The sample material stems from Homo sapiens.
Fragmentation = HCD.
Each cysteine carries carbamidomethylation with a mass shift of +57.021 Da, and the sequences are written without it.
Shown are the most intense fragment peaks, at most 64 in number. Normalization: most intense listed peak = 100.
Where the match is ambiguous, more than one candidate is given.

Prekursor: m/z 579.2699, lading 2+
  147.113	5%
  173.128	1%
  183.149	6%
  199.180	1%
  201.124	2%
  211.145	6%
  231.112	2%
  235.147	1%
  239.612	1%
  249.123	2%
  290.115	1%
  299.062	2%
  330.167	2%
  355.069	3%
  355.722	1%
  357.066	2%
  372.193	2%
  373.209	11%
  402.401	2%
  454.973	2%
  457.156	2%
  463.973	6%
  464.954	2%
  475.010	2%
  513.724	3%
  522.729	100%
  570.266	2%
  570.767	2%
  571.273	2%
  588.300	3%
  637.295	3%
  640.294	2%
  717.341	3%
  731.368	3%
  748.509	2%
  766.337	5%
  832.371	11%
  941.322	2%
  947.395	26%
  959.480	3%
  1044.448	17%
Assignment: LPDDENTPEK
Assignment confidence: 99%
Modifications: none; Calculated monoisotopic mass: 1156.5248 Da; Intensity explained: 78%; Species: Homo sapiens; Order taken from the database: N6-T7, P8-E9
Ions assigned: y1 = 147.113; y3 = 373.209; y5 = 588.300; y6 = 717.341; y7 = 832.371; y8 = 947.395; y9 = 1044.448; y9²⁺ = 522.729; b2 = 211.145; y5-NH3 = 571.273; y9-H2O²⁺ = 513.724; a2 = 183.149; precursor-H2O²⁺ = 570.266; int. PDDE = 457.156; precursor-H2O²⁺+i = 570.767